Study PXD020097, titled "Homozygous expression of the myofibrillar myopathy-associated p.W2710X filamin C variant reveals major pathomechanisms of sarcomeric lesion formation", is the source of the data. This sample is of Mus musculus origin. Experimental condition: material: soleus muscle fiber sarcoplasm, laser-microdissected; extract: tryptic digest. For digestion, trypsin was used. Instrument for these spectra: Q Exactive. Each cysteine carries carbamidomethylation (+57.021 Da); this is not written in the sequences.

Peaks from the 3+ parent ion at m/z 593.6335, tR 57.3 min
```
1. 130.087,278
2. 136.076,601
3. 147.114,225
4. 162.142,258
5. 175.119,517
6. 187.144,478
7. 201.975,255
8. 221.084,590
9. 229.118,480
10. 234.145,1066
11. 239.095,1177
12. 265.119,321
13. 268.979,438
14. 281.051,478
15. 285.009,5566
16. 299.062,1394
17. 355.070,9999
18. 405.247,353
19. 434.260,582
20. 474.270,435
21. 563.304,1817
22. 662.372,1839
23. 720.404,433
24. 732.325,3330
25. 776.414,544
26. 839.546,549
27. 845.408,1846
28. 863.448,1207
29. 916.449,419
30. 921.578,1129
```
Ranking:
1) KMEIDDLASNVETVSK	confident
Modified residues: none | Chemical formula: C74H127N19O29S | Monoisotopic mass: 1777.8768 Da | Mass error: +1.1 ppm | Share of listed intensity explained: 34% | Backbone bonds with an ion: 9 of 15 | Observed mass: 1777.879 Da | Specificity: one end was not made by the enzyme
Assignments:
* 130.087 = y1-NH3
* 147.114 = y1
* 234.145 = y2
* 434.260 = y4
* 563.304 = y5
* 662.372 = y6
* 732.325 = b6
* 776.414 = y7
* 845.408 = b7
* 863.448 = y8
* 916.449 = b8